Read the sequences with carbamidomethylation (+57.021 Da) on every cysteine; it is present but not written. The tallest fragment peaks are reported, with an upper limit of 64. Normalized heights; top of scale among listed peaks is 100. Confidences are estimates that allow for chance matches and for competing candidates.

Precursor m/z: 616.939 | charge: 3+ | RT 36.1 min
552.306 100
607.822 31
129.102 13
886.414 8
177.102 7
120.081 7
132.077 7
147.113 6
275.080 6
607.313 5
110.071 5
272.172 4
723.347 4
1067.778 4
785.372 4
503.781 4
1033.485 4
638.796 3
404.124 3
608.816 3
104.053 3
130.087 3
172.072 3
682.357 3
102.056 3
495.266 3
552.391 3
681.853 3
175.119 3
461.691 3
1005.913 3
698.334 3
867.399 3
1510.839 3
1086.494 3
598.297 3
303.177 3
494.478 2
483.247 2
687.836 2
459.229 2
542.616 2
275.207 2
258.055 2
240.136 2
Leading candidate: NCEAVGNAFTSSQGHNR [99%]
Mods: only the fixed ones
Calculated mass: 1847.7969 Da
Matched intensity: 20%
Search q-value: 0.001
Observed mass: 1847.795 Da
Residues whose order the peaks leave open: N1-C2, V5-A8, S12-Q13, G14-N16
What each peak is: 886.414 = y8; 120.081 = imm(F); 275.080 = b2; 110.071 = imm(H); 723.347 = y14²⁺; 785.372 = y7; 1033.485 = y9; 404.124 = b3; 102.056 = imm(E); 175.119 = y1; 698.334 = y6; 1086.494 = y10-H2O; 483.247 = y4; 687.836 = y13²⁺; 258.055 = b2-NH3

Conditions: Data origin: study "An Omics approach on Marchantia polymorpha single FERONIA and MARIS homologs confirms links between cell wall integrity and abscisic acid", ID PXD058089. Biological source: Marchantia polymorpha. Conditions of this sample: run type: fraction series; material: thallus with rhizoids; pooled conditions: Tak-1, Tak-2, Mpfer-1, Mpmri-1; extract: strong cation exchange fractionation; fraction: SCX fraction 8. Protein digestion was performed with trypsin. The fragmentation method was HCD, and the measurements were made on Q Exactive Plus.